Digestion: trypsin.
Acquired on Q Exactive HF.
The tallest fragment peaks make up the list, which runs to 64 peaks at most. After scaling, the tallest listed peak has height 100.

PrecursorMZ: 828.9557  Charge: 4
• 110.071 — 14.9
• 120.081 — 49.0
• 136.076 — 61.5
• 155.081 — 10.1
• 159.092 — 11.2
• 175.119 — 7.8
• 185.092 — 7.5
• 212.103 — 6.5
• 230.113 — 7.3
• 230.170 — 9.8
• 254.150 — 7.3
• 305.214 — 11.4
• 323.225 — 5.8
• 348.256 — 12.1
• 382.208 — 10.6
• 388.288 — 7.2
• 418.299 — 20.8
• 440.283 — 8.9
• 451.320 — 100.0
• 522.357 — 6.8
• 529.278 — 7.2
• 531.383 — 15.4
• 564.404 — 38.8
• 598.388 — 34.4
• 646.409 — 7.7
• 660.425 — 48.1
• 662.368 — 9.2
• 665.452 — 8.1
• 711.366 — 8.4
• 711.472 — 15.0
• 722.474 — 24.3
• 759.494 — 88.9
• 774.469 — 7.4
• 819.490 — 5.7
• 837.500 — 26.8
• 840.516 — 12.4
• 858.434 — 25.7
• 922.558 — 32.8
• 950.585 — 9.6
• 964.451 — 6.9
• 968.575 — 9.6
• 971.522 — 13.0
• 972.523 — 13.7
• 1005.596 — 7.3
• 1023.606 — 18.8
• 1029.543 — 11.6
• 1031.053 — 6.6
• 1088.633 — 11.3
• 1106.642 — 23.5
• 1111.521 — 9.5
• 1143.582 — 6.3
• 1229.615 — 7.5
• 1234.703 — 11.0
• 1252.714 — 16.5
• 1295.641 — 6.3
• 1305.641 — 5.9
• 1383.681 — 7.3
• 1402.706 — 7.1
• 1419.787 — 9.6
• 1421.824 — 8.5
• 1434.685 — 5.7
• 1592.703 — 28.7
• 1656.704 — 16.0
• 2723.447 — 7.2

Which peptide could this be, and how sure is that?
#1 [+304.2071]-ILEVYTTQPGVQFYTGNFLDGTLK[+304.2071] | 0.99

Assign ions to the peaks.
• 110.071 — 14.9 [none]
• 120.081 — 49.0 [immonium F]
• 136.076 — 61.5 [immonium Y]
• 155.081 — 10.1 [int PG]
• 159.092 — 11.2 [none]
• 175.119 — 7.8 [none]
• 185.092 — 7.5 [none]
• 212.103 — 6.5 [int TQ-H2O]
• 230.113 — 7.3 [int TQ]
• 230.170 — 9.8 [none]
• 254.150 — 7.3 [int PGV]
• 305.214 — 11.4 [cleaved tag]
• 323.225 — 5.8 [none]
• 348.256 — 12.1 [none]
• 382.208 — 10.6 [int QPGV]
• 388.288 — 7.2 [none]
• 418.299 — 20.8 [b1+]
• 440.283 — 8.9 [none]
• 451.320 — 100.0 [y1+]
• 522.357 — 6.8 [none]
• 529.278 — 7.2 [int PGVQF]
• 531.383 — 15.4 [b2+]
• 564.404 — 38.8 [y2+]
• 598.388 — 34.4 [none]
• 646.409 — 7.7 [none]
• 660.425 — 48.1 [b3+]
• 662.368 — 9.2 [none]
• 665.452 — 8.1 [y3+]
• 711.366 — 8.4 [none]
• 711.472 — 15.0 [none]
• 722.474 — 24.3 [y4+]
• 759.494 — 88.9 [b4+]
• 774.469 — 7.4 [none]
• 819.490 — 5.7 [y5-H2O+]
• 837.500 — 26.8 [y5+]
• 840.516 — 12.4 [none]
• 858.434 — 25.7 [none]
• 922.558 — 32.8 [b5+]
• 950.585 — 9.6 [y6+]
• 964.451 — 6.9 [none]
• 968.575 — 9.6 [none]
• 971.522 — 13.0 [none]
• 972.523 — 13.7 [none]
• 1005.596 — 7.3 [b6-H2O+]
• 1023.606 — 18.8 [b6+]
• 1029.543 — 11.6 [none]
• 1031.053 — 6.6 [y16++]
• 1088.633 — 11.3 [none]
• 1106.642 — 23.5 [b7-H2O+]
• 1111.521 — 9.5 [none]
• 1143.582 — 6.3 [none]
• 1229.615 — 7.5 [none]
• 1234.703 — 11.0 [b8-H2O+]
• 1252.714 — 16.5 [b8+]
• 1295.641 — 6.3 [none]
• 1305.641 — 5.9 [none]
• 1383.681 — 7.3 [none]
• 1402.706 — 7.1 [none]
• 1419.787 — 9.6 [none]
• 1421.824 — 8.5 [none]
• 1434.685 — 5.7 [none]
• 1592.703 — 28.7 [none]
• 1656.704 — 16.0 [none]
• 2723.447 — 7.2 [none]

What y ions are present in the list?
y1, y2, y3, y4, y5, y6 and y16.

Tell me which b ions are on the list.
b1, b2, b3, b4, b5, b6 and b8.